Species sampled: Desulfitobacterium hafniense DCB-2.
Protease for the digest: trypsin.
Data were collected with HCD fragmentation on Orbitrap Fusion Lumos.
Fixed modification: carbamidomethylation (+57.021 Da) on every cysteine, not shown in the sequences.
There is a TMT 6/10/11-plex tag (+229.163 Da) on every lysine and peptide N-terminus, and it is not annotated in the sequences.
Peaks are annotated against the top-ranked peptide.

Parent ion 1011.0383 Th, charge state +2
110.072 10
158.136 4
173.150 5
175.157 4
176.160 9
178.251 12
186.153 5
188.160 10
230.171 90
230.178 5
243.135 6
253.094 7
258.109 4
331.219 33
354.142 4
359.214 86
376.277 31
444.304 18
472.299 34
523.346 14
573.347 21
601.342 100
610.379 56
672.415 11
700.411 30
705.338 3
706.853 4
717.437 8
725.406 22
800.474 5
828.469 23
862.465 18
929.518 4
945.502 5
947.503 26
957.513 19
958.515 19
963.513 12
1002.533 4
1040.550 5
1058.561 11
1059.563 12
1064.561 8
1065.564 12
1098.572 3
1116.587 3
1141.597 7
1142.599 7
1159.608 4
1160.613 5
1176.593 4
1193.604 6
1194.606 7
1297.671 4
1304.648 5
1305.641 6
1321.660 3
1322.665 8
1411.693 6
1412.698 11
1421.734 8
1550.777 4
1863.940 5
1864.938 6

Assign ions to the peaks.
376.277 -> y1; 523.346 -> y2; 610.379 -> y3; 725.406 -> y4; 862.465 -> y5; 963.513 -> y6; 1064.561 -> y7; 1193.604 -> y8; 1321.660 -> y9; 359.214 -> b1; 472.299 -> b2; 601.342 -> b3; 700.411 -> b4; 828.469 -> b5; 957.513 -> b6; 1058.561 -> b7; 1159.608 -> b8; 1411.693 -> b10; 945.502 -> y6-H2O; 1304.648 -> y9-NH3; 1040.550 -> b7-H2O; 1141.597 -> b8-H2O; 331.219 -> a1; 444.304 -> a2; 573.347 -> a3; 672.415 -> a4; 800.474 -> a5; 929.518 -> a6; 1002.533 -> parent-NH3 2+; 243.135 -> int(IE); 253.094 -> int(HD); 258.109 -> int(QE); 354.142 -> int(THD); 110.072 -> immonium H; 230.171 -> cleaved tag; 958.515 -> b6 M+1; 1059.563 -> b7 M+1; 1142.599 -> b8-H2O M+1; 1160.613 -> b8 M+1; 1194.606 -> y8 M+1; 1305.641 -> y9-NH3 M+1

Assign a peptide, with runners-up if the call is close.
1. EIEVQETTHDSFK (99%)

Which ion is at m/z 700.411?
What appears at m/z 700.411 is b4, namely the first 4 residues (EIEV), charge 1+.

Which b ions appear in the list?
b1, b2, b3, b4, b5, b6, b7, b8 and b10.

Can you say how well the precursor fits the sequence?
By calculation the m/z is 1011.0332, which means an error of +5.0 ppm.